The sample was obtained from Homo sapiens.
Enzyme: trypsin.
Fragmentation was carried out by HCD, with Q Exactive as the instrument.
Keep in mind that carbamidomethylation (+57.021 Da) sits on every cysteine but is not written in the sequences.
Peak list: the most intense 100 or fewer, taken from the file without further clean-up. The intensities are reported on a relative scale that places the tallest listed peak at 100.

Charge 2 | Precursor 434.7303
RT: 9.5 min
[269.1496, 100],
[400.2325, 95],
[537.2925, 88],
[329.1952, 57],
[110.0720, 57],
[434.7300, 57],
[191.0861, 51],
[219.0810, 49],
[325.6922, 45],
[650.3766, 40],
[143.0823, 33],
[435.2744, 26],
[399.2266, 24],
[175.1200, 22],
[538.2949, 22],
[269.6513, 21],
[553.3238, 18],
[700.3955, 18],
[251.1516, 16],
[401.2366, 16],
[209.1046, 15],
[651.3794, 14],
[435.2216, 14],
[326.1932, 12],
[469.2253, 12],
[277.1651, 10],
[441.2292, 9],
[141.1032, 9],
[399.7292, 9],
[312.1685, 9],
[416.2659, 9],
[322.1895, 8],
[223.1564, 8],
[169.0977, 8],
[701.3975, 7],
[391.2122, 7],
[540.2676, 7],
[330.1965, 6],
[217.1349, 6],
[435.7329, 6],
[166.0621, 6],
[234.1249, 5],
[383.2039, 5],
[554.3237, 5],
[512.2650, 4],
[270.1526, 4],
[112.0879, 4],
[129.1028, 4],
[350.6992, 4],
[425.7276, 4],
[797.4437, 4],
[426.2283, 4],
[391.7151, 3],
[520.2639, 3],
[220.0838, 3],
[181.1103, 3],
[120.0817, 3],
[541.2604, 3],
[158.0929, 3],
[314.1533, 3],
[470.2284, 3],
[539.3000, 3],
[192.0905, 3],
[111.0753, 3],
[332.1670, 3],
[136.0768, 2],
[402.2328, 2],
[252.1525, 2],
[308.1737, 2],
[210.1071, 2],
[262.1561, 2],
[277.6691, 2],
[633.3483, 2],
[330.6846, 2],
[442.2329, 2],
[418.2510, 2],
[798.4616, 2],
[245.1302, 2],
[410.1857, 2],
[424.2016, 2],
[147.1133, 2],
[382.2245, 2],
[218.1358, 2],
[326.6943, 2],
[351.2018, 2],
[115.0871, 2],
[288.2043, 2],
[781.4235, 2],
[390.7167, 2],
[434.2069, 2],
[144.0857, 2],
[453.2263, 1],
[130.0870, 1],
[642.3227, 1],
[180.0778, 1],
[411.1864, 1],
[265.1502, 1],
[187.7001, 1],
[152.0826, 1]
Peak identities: 175.1200: y1 +R | 329.1952: y3 +PG | 400.2325: y4 +A | 537.2925: y5 +H | 269.1496: y5²⁺ | 650.3766: y6 +L | 325.6922: y6²⁺ | 781.4235: y7 +M | 391.2122: y7²⁺ | 219.0810: b2 +SM | 332.1670: b3 +L | 469.2253: b4 +H | 540.2676: b5 +A | 158.0929: y1-NH3 | 312.1685: y3-NH3 | 382.2245: y4-H2O | 383.2039: y4-NH3 | 520.2639: y5-NH3 | 633.3483: y6-NH3 | 314.1533: b3-H2O | 191.0861: a2 | 441.2292: a4 | 512.2650: a5 | 425.7276: precursor-H2O²⁺ | 434.7300: precursor²⁺ | 141.1032: internal-AP-CO | 169.0977: internal-AP | 181.1103: internal-HA-CO | 209.1046: internal-HA | 223.1564: internal-LH-CO | 251.1516: internal-LH | 322.1895: internal-LHA | 110.0720: immonium H | 112.0879: immonium R-NH3 | 111.0753: immonium H iso1 | 192.0905: a2 iso1 | 210.1071: internal-HA iso1 | 220.0838: b2 iso1 | 252.1525: internal-LH iso1 | 269.6513: y5²⁺ iso1 | 270.1526: y5²⁺ iso2 | 326.1932: y6²⁺ iso1 | 326.6943: y6²⁺ iso2 | 330.1965: y3 iso1 | 391.7151: y7²⁺ iso1 | 401.2366: y4 iso1 | 426.2283: precursor-H2O²⁺ iso1 | 442.2329: a4 iso1 | 470.2284: b4 iso1 | 538.2949: y5 iso1 | 539.3000: y5 iso2 | 651.3794: y6 iso1
Assignment: SMLHAPGR
How sure: 99%
Theoretical neutral mass: 867.4385 Da; Matched intensity: 78%; Bonds covered: 6 of 7; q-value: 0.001; Precursor neutral mass: 867.446 Da; Residues whose order the peaks leave open: P6-G7